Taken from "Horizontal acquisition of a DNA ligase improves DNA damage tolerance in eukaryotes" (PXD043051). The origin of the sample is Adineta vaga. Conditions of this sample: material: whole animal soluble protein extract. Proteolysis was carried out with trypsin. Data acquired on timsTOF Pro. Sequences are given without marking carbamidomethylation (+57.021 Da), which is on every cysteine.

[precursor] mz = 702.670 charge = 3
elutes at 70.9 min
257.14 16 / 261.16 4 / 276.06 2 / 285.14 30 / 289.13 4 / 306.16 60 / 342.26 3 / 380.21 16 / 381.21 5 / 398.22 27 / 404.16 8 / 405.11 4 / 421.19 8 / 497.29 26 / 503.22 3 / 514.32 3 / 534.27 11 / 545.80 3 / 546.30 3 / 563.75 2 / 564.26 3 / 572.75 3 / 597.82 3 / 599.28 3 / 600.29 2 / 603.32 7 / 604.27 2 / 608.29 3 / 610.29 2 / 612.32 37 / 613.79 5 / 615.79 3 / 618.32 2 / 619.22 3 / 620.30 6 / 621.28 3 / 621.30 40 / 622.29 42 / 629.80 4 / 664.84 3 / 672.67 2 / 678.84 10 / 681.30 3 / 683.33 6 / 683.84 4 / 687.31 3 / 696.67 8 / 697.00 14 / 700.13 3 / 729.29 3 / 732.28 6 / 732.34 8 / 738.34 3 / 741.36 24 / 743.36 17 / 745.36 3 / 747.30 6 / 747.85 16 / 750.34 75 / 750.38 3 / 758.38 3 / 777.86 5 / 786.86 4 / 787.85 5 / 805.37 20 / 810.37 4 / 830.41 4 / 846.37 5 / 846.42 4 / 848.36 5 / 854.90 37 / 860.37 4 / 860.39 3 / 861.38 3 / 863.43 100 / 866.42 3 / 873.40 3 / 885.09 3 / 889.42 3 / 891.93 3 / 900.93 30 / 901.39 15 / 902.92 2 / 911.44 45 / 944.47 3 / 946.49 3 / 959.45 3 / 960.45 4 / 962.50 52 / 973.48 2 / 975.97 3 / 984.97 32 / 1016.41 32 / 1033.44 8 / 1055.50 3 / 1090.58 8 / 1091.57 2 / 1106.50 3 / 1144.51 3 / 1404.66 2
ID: HFIVDECDKVLESLDMR
Posterior probability: 0.99
Modified residues: only the fixed ones; Theoretical neutral mass: 2104.9922 Da; Bonds covered: 15 of 16; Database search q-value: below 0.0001; Order not fixed by the main ion series: M16-R17
Annotation:
257.14: a2
261.16: internal-FI
276.06: internal-CD
285.14: b2
289.13: y2-NH3
306.16: y2
380.21: b3-H2O
398.22: b3
404.16: y3-NH3
405.11: internal-DEC
421.19: y3
497.29: b4
503.22: internal-CDKV
534.27: y4
545.80: y9(2+)
546.30: y9(2+) iso1
563.75: b9-H2O(2+)
564.26: b9-H2O(2+) iso1
572.75: b9(2+)
603.32: y10(2+)
604.27: y5-NH3
612.32: b5
621.30: y5
622.29: b10(2+)
678.84: b11(2+)
683.33: y11(2+)
696.67: parent-H2O(3+)
697.00: parent-NH3(3+)
732.34: y6-H2O
741.36: b6
743.36: b12(2+)
747.85: y12(2+)
750.34: y6
777.86: b13-H2O(2+)
786.86: b13(2+)
805.37: y13(2+)
846.42: y7-NH3
854.90: y14(2+)
863.43: y7
873.40: a7
891.93: b15-H2O(2+)
900.93: b15(2+)
901.39: b7
902.92: y15-NH3(2+)
911.44: y15(2+)
962.50: y8
975.97: y16-H2O(2+)
984.97: y16(2+)
1016.41: b8
1090.58: y9
1144.51: b9